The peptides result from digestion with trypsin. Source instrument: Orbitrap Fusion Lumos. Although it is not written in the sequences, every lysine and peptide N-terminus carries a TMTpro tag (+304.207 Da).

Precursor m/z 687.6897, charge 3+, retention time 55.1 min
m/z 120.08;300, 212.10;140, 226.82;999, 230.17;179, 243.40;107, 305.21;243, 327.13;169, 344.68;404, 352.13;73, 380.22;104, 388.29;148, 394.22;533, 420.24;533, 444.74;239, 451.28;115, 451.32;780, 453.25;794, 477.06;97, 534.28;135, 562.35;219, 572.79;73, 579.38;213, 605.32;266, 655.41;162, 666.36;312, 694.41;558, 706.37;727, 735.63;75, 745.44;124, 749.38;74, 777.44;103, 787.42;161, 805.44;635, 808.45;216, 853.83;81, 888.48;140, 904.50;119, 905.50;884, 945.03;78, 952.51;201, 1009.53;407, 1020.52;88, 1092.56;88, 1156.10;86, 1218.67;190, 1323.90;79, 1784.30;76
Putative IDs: {"N[Deamidated]GGATVFGM[Oxidation]PNDQK": "very high"}
Modifications: deamidation on N1 and oxidation on M9
Chemical formula: C76[13C]14H143N19[15N]4O29S
Error: -1.0 ppm
Intensity explained: 68%
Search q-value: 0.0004
Source protein: 2-methylcitrate dehydratase (Bd2500, Q6MKA6)
Species: Bdellovibrio bacteriovorus
Identified fragments:
451.32 y1
579.38 y2
694.41 y3
808.45 y4
905.50 y5
453.25 y5 2+
420.24 b1
534.28 b3
605.32 b4
706.37 b5
805.44 b6
952.51 b7
1009.53 b8
562.35 y2-NH3
888.48 y5-NH3
444.74 y5-NH3 2+
787.42 b6-H2O
1092.56 b9-CH4SO
777.44 a6
666.36 precursor-CH4SO 3+
212.10 internal-PN
327.13 internal-PND
352.13 internal-FGM[Oxidation]
120.08 immonium F
305.21 tag ion